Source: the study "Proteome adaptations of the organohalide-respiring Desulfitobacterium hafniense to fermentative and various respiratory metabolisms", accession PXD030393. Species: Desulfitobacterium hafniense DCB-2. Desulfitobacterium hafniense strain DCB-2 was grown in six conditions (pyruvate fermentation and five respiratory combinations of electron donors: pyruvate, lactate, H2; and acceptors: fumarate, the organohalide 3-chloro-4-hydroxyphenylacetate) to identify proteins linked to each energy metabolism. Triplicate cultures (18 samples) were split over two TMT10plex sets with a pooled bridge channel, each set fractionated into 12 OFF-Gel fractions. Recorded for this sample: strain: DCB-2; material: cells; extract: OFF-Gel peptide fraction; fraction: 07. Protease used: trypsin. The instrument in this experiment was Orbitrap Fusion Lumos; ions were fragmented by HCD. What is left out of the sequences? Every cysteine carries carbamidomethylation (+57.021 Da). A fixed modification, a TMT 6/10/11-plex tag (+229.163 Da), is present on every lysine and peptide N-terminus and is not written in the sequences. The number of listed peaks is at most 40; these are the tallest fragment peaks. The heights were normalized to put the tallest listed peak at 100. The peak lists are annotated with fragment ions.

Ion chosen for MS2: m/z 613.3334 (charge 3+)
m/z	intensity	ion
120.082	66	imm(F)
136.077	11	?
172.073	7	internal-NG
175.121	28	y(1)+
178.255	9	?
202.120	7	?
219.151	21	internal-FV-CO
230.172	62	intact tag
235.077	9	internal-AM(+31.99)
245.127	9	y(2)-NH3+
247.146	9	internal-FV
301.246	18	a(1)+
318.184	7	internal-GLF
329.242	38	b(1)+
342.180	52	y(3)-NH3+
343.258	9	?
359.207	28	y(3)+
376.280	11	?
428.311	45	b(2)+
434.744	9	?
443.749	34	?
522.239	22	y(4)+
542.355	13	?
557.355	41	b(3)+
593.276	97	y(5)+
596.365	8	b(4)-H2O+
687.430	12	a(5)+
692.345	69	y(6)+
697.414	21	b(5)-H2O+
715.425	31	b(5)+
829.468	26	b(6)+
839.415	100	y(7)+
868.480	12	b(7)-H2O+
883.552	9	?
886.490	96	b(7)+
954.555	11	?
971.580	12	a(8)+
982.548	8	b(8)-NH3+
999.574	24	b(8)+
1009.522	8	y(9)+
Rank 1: VVEGTNGLFVAM(+31.99)PSR
Probability correct: 90%
Elemental formula: C77[13C]4H133N20[15N]O25S; Precursor error: +9.6 ppm; Intensity explained: 89%; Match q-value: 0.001; Source protein: Putative septation protein SpoVG (spoVG, B8FY54); Protein positions: 36-50; Taxon: Desulfitobacterium hafniense; Order taken from the database: G4-T5, P13-S14